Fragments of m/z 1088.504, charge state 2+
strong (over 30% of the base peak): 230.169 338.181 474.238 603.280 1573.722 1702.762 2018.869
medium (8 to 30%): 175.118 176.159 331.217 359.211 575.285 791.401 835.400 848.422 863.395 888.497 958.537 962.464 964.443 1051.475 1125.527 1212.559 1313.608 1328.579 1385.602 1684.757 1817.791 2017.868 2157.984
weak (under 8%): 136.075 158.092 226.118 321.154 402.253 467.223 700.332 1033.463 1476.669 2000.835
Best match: [TMT6plex]-EDEPYTSYNGPQVEYR (confident, 99%)
Modifications: a TMT 6/10/11-plex tag on the N-terminus; Calculated monoisotopic mass: 2174.9959 Da; Cleavages seen: 13 of 15; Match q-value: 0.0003; From protein: Tight junction protein ZO-1 (NEMVEDRAFT_v1g242549, A7S398); Residues: 471-486; Taxon: Nematostella vectensis
Annotation: 474.238 [b_2] | 1573.722 [y_13] | 603.280 [b_3] | 338.181 [y_2] | 230.169 [tag ion] | 1702.762 [y_14] | 575.285 [a_3] | 175.118 [y_1] | 359.211 [b_1] | 1212.559 [y_10] | 848.422 [y_7] | 863.395 [b_5] | 331.217 [a_1] | 1328.579 [b_9] | 1313.608 [y_11] | 1817.791 [y_15] | 1385.602 [b_10] | 964.443 [b_6] | 1051.475 [b_7] | 1125.527 [y_9] | 962.464 [y_8] | 1684.757 [y_14-H2O] | 791.401 [y_6] | 835.400 [a_5] | 136.075 [imm Y] | 226.118 [internal PQ] | 1033.463 [b_7-H2O] | 321.154 [y_2-NH3] | 467.223 [y_3] | 158.092 [y_1-NH3] | 1476.669 [y_12] | 700.332 [b_4]

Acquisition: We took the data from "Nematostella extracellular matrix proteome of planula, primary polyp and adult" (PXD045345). Organism of origin: Nematostella vectensis. The sample: material: decellularized mesoglea (extracellular matrix). The sample was digested using trypsin. Instrument for these spectra: Q Exactive.